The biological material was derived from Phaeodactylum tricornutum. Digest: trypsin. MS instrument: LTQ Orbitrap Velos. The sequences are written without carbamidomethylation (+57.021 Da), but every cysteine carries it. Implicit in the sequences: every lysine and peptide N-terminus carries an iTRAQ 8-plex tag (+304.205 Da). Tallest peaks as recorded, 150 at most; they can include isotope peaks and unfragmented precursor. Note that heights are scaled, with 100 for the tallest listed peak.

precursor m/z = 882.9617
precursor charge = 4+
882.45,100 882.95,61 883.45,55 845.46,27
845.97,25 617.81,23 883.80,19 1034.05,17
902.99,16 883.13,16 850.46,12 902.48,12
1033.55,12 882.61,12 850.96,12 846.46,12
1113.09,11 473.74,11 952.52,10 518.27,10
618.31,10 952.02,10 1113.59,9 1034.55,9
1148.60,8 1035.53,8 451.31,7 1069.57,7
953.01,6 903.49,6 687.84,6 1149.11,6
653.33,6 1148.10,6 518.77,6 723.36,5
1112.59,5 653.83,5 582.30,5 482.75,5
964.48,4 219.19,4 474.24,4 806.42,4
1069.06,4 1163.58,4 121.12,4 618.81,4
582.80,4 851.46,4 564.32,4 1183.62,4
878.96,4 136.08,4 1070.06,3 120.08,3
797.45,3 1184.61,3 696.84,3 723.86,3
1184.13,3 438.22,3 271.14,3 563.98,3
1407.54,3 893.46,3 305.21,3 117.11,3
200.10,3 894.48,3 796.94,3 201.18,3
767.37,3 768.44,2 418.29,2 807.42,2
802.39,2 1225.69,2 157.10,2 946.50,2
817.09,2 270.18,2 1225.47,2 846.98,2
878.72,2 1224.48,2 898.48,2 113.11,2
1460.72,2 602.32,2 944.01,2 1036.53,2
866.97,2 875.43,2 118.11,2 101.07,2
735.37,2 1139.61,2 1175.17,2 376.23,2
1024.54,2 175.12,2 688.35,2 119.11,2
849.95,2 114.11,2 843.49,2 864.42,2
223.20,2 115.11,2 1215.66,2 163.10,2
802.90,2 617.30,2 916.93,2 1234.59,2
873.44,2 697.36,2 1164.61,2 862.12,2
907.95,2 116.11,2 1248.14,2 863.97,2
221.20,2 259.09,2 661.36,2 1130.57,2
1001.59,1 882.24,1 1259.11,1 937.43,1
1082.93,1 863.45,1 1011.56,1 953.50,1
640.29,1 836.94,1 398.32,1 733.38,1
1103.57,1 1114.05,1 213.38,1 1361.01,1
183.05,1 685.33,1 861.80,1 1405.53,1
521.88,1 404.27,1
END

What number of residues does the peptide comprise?
29 residues.

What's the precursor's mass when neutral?
By the relation M = (m/z − 1.00728) × 4, M is 3527.818 Da.

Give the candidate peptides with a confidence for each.
* SDDIASAAQAASAYVNPGPFEQAIGEGKR, probability 99%

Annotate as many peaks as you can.
101.07 is imm. Q, 113.11 is reporter ion, 114.11 is reporter ion, 115.11 is reporter ion, 116.11 is reporter ion, 117.11 is reporter ion, 118.11 is reporter ion, 119.11 is reporter ion, 121.12 is reporter ion, 136.08 is imm. Y, 175.12 is y1, 271.14 is internal-AAQ, 305.21 is tag ion, 563.98 is y13^3+, 735.37 is b4, 768.44 is y11^2+, 796.94 is y12^2+, 797.45 is y12^2+ M+1, 806.42 is b5, 807.42 is b5 M+1, 836.94 is y13-NH3^2+, 845.46 is y13^2+, 845.97 is y13^2+ M+1, 846.46 is y13^2+ M+2, 875.43 is b6-H2O, 893.46 is b6, 902.48 is y14^2+, 902.99 is y14^2+ M+1, 903.49 is y14^2+ M+2, 946.50 is b7-H2O, 952.02 is y15^2+, 952.52 is y15^2+ M+1, 964.48 is b7, 1024.54 is y16-H2O^2+, 1033.55 is y16^2+, 1034.05 is y16^2+ M+1, 1034.55 is y16^2+ M+2, 1035.53 is b8, 1036.53 is b8 M+1, 1069.06 is y17^2+, 1069.57 is y17^2+ M+1, 1103.57 is y18-H2O^2+, 1112.59 is y18^2+, 1113.09 is y18^2+ M+1, 1113.59 is y18^2+ M+2, 1139.61 is y19-NH3^2+, 1148.10 is y19^2+, 1148.60 is y19^2+ M+1, 1149.11 is y19^2+ M+2, 1163.58 is b9, 1183.62 is y20^2+, 1184.13 is y20^2+ M+1